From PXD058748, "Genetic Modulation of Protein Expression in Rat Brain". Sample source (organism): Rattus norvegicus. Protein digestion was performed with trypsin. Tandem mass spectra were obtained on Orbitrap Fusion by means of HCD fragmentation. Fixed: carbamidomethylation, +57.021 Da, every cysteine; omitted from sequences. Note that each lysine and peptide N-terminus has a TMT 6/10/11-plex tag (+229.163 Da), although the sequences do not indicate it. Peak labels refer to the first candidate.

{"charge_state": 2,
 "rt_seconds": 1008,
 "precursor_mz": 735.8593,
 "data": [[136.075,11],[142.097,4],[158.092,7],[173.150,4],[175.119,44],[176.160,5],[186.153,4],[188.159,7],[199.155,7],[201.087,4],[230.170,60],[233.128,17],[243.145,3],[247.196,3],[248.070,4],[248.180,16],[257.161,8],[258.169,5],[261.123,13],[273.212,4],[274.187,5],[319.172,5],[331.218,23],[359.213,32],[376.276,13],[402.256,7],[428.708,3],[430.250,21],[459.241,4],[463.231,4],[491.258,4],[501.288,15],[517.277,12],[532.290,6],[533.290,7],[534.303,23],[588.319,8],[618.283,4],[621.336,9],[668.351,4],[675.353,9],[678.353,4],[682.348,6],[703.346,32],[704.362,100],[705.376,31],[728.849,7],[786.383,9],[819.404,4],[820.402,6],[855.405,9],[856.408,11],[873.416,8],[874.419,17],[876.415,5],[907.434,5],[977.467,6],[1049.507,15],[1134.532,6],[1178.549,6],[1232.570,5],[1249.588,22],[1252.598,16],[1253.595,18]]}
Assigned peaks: 175.119 = y1 +R; 274.187 = y2 +V; 534.303 = y4 +PY; 621.336 = y5 +S; 359.213 = b1 +E; 430.250 = b2 +A; 501.288 = b3 +A; 588.319 = b4 +S; 703.346 = b5 +D; 158.092 = y1-NH3; 257.161 = y2-NH3; 517.277 = y4-NH3; 819.404 = y7-CH4SO; 977.467 = y9-CH4SO; 786.383 = b6-CH4SO; 873.416 = b7-CH4SO; 331.218 = a1; 402.256 = a2; 675.353 = a5; 136.075 = imm(Y); 230.170 = intact tag
Peptide: EAASDM[Oxidation]SPYVR
Estimated confidence: 99%
Calculated monoisotopic mass: 1469.7023 Da | Precursor mass error: +1.2 ppm | Matched intensity: 44% | Backbone bonds with an ion: 9 of 10